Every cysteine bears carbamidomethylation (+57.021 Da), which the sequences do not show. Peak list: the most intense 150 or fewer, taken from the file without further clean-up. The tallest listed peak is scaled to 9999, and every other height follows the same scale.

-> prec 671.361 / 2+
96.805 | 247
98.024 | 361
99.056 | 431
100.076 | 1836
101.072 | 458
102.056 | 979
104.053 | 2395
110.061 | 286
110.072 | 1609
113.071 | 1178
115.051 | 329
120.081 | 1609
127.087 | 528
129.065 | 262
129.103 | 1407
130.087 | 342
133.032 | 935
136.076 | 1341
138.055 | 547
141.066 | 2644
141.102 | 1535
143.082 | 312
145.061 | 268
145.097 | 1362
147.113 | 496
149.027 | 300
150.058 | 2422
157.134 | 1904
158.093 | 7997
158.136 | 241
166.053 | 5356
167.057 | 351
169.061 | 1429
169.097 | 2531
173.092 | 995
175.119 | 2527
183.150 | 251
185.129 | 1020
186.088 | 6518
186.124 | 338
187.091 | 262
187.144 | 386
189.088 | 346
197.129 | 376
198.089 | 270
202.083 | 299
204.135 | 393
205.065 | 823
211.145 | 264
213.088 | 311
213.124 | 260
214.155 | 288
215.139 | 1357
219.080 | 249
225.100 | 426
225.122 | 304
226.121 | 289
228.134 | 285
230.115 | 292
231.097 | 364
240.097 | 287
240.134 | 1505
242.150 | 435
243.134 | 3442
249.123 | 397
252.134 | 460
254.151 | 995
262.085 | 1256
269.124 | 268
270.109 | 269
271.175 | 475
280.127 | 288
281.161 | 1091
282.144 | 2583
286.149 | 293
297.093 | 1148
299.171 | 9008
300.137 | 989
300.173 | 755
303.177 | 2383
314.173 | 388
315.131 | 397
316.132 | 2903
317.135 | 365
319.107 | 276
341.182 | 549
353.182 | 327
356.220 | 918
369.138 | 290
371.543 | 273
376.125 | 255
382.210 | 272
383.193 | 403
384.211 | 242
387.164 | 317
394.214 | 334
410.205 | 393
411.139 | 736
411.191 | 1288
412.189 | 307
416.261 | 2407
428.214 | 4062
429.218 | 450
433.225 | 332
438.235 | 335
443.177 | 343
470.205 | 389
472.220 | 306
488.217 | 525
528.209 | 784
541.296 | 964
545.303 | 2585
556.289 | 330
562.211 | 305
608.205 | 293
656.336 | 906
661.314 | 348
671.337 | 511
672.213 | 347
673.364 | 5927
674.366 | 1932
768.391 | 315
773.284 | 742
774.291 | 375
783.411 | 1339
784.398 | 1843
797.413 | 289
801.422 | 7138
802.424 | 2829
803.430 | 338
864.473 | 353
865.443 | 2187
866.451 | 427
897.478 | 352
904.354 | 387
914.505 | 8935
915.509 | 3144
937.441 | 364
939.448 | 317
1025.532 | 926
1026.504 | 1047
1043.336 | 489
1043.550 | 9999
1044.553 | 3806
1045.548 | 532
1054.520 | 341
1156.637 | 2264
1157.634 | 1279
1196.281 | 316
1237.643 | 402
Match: NALELQQEIQR - confident, 99%
Formula: C56H96N18O20
Monoisotopic mass: 1340.7048 Da
Cleavages seen: 9 of 10
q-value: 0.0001
Source protein: DNA polymerase I (polA, A0A438PY40)
Protein positions: 861-871
Marked peaks: 1043.55 (y8), 299.17 (b3), 914.51 (y7), 158.09 (a2), 801.42 (y6), 186.09 (b2), 673.36 (y5), 428.21 (b4), 1044.55 (y8 M+1), 243.13 (int LE), 915.51 (y7 M+1), 802.42 (y6 M+1), 545.30 (y4), 282.14 (b3-17), 175.12 (y1), 416.26 (y3), 303.18 (y2), 1156.64 (y9), 674.37 (y5 M+1), 157.13 (int AL-28), 784.40 (y6-17), 169.06 (b2-17), 215.14 (int LE-28), 783.41 (y6-18), 411.19 (b4-17), 1157.63 (y9 M+1), 281.16 (b3-18), 185.13 (int AL), 102.06 (E immonium), 541.30 (b5), 1025.53 (y8-18), 356.22 (int LEL), 656.34 (y5-17), 300.17 (b3 M+1), 1045.55 (y8 M+2), 271.18 (a3), 101.07 (Q immonium), 429.22 (b4 M+1), 242.15 (int LQ), 410.21 (b4-18), 314.17 (int ALE), 897.48 (y7-17), 803.43 (y6 M+2), 225.12 (int LE-18), 286.15 (y2-17), 797.41 (b7), 214.16 (int LQ-28), 187.09 (b2 M+1), 158.14 (int AL-28 M+1)

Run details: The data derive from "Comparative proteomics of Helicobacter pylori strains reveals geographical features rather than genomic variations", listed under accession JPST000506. Recorded for this sample: organism: Helicobacter pylori. The proteins had been digested by trypsin.